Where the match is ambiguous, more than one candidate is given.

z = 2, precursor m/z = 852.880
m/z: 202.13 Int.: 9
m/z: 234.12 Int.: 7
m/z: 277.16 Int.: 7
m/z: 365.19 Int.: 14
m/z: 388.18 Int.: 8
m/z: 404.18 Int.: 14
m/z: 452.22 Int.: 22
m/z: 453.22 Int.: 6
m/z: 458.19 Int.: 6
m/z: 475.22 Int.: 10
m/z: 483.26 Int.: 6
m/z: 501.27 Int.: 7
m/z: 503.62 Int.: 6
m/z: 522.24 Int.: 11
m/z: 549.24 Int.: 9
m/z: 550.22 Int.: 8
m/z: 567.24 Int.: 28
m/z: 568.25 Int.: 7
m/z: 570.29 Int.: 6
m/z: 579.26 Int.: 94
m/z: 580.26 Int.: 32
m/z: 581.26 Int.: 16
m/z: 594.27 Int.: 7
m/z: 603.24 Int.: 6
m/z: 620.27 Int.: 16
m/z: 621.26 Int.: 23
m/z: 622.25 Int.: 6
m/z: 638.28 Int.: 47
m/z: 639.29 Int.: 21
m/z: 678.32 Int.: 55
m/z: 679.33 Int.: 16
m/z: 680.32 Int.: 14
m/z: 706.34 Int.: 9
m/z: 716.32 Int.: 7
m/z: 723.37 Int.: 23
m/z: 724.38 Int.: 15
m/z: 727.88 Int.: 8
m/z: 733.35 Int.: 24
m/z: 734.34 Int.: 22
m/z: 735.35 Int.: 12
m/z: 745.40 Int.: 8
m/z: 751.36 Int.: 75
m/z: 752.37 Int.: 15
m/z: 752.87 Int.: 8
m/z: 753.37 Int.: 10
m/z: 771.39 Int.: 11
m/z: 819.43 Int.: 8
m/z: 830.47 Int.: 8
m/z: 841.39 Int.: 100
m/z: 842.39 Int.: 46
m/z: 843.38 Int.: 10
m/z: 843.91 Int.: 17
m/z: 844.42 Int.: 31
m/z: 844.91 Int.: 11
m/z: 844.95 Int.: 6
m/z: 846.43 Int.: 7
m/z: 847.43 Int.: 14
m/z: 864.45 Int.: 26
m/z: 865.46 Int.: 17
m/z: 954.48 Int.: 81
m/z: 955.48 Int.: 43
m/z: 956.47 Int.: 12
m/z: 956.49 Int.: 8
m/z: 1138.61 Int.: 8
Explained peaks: {"841.39": "b7", "954.48": "b8", "751.36": "y7", "842.39": "b7 isotope", "955.48": "b8 isotope", "864.45": "y8", "733.35": "y7-H2O", "865.46": "y8 isotope", "843.91": "precursor-H2O++", "752.37": "y7 isotope", "847.43": "y8-NH3", "522.24": "y5", "846.43": "y8-H2O"}
Likeliest peptide: MEGVYFNIDNGFIEG 40% / another sequence or form 60%

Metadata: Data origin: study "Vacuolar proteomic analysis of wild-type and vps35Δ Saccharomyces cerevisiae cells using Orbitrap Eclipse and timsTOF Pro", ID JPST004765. The biological material was derived from Saccharomyces cerevisiae. The sample: strain: BY4741; material: isolated vacuoles; genotype: wild type; time: stationary phase. Protease used: trypsin. Expect fragment mass errors of up to 0.5 m/z.